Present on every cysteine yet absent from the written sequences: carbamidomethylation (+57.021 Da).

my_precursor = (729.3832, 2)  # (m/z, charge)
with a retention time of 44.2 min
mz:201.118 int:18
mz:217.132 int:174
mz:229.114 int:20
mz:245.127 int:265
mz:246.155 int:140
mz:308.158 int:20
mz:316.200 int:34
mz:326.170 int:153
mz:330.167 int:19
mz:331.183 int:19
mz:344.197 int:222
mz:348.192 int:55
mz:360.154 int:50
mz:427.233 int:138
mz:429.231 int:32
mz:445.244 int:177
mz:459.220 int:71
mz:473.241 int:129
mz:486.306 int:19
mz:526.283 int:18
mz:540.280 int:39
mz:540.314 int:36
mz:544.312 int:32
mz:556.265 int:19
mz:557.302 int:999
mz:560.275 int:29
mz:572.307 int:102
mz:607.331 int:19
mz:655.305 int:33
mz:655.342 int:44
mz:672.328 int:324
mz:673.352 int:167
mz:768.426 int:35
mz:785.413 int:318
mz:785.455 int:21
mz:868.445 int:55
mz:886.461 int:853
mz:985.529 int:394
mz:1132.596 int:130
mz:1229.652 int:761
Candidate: DLPFVTIDPVDAR (99%)
Elemental formula: C66H104N16O21
Monoisotopic mass: 1456.7562 Da
Protein's organism: Caulobacter vibrioides
Observed mass: 1456.752 Da
Ions assigned:
246.16: y2
557.30: y5
672.33: y6
785.41: y7
886.46: y8
985.53: y9
1132.60: y10
1229.65: y11
326.17: b3
473.24: b4
572.31: b5
673.35: b6
540.28: y5-NH3
655.31: y6-NH3
868.45: y8-H2O
308.16: b3-H2O
655.34: b6-H2O
768.43: b7-H2O
445.24: a4
544.31: a5
217.13: internal PF-CO
245.13: internal PF
330.17: internal TID
344.20: internal PFV
348.19: internal FVT
429.23: internal VTID

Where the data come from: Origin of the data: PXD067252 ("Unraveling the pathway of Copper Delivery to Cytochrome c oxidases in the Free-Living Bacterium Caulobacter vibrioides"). Sample origin: Caulobacter vibrioides NA1000. The sample: strain: NA1000; material: whole cells. Peptides were produced with trypsin as the protease. Acquisition instrument: timsTOF Pro.